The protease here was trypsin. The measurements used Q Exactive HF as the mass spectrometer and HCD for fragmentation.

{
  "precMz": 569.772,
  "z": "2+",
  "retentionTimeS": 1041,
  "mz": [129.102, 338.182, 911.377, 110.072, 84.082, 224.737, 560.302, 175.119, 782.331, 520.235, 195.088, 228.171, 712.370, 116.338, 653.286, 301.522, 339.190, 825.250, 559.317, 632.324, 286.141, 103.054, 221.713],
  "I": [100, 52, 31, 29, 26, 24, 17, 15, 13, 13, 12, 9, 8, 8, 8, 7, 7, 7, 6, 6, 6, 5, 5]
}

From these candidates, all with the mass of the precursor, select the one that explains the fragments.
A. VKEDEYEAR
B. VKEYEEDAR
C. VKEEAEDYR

C
How many b and y ions match? 5 for A, 5 for B and 7 for C.

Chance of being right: 99%
Fragment ions: 84.082 (imm. K-17); 175.119 (y1); 228.171 (b2); 338.182 (y2); 520.235 (y8^2); 653.286 (y5); 782.331 (y6); 911.377 (y7)